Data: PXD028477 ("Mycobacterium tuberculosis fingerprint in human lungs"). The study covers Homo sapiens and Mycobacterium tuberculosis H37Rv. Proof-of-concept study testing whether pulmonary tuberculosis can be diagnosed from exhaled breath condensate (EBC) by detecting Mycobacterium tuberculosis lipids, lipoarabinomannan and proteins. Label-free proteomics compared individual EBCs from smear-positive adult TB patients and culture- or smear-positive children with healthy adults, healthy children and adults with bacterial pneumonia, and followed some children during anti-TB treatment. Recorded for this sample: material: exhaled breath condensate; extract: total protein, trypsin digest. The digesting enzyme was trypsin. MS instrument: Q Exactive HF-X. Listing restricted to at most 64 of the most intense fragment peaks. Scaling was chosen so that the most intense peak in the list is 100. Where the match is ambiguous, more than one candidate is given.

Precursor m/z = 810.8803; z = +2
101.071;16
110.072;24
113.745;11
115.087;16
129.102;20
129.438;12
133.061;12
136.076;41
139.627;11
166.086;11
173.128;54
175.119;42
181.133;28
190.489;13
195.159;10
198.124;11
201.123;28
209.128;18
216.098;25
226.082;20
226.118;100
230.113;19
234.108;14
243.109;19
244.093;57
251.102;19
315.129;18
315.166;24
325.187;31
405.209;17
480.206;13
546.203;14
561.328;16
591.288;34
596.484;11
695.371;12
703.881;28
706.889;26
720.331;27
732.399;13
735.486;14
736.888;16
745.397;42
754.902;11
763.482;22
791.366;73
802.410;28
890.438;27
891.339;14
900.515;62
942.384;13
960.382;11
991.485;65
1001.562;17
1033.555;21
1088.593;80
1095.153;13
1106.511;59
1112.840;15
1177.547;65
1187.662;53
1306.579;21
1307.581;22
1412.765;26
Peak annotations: y1 175.12, y3 405.21, y4 591.29, y5 720.33, y6 791.37, y7 890.44, y8 991.49, y9 1106.51, y10 1177.55, y11 1306.58, b2 201.12, b3 315.17, a2 173.13, internal NEA 315.13, y11 isotope 1307.58
Proposed peptides:
#1 SLNEADTVAEWTER 0.99
Modifications: none | Molecular formula: C68H105N19O27 | Calculated mass: 1619.7427 Da | Mass error: +2.0 ppm | Bonds covered: 11 of 13 | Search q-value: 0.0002 | From protein: Tyrosine--tRNA ligase (tyrS, P9WFT1) | Location: 88-101 | Neutral mass: 1619.746 Da | Stretches of unproven order: S1-L2, T12-E13